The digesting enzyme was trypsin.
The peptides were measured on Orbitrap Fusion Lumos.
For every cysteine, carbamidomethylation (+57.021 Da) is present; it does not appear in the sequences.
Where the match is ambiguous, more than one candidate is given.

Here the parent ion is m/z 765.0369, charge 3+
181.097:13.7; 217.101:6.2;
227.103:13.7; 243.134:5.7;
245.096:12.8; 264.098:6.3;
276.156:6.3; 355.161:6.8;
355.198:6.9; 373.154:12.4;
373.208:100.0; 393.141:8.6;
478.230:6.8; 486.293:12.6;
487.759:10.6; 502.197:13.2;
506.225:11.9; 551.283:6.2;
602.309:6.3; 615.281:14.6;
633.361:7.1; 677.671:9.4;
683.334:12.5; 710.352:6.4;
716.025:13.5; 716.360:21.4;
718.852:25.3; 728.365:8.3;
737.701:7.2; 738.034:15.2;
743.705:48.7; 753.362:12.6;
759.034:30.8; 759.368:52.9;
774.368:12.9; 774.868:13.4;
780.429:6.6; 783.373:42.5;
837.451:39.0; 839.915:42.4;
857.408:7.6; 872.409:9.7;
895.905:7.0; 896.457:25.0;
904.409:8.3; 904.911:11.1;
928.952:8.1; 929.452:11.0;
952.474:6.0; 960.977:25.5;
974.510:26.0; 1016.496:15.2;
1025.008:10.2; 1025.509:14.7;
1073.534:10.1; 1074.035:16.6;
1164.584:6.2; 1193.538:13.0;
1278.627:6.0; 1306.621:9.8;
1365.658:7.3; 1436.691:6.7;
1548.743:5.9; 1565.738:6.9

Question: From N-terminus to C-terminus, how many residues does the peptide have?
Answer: Its length is 19 residues.

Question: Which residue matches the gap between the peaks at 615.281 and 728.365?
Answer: Between the peaks lies a gap of 113.084, matching leucine or isoleucine (L/I), for which the residue mass is 113.084.

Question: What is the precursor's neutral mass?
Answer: The expression (m/z − 1.00728) × 3 evaluates to 2292.089 Da.

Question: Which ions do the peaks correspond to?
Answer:
| m/z | ion |
|---|---|
| 181.10 | b2-CH4SO |
| 217.10 | a2 |
| 227.10 | int. PE |
| 243.13 | int. EL |
| 245.10 | b2 |
| 276.16 | y2 |
| 355.16 | int. PQE |
| 355.20 | y3-H2O |
| 373.15 | b3 |
| 373.21 | y3 |
| 486.29 | y4 |
| 487.76 | y8++ |
| 502.20 | b4 |
| 551.28 | b5-CH4SO |
| 615.28 | b5 |
| 633.36 | y5 |
| 683.33 | y11++ |
| 710.35 | b6-H2O |
| 716.03 | y18+++ |
| 716.36 | y18+++ isotope |
| 718.85 | y12++ |
| 728.37 | b6 |
| 743.71 | p-CH4SO+++ |
| 759.03 | p-H2O+++ |
| 759.37 | p-NH3+++ |
| 774.37 | y13-H2O++ |
| 774.87 | y13-H2O++ isotope |
| 780.43 | y6 |
| 783.37 | y13++ |
| 837.45 | y7 |
| 839.92 | y14++ |
| 857.41 | b7 |
| 896.46 | y15++ |
| 904.41 | b15++ |
| 904.91 | b15++ isotope |
| 952.47 | y16-NH3++ |
| 960.98 | y16++ |
| 974.51 | y8 |
| 1016.50 | y17-NH3++ |
| 1025.01 | y17++ |
| 1025.51 | y17++ isotope |
| 1073.53 | y18++ |
| 1074.04 | y18++ isotope |
| 1164.58 | y9 |
| 1278.63 | y10 |
| 1365.66 | y11 |
| 1436.69 | y12 |
| 1565.74 | y13 |

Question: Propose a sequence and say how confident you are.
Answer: {"M(ox)PQELIEASNW(kyn)HGFFLPEK": 0.90}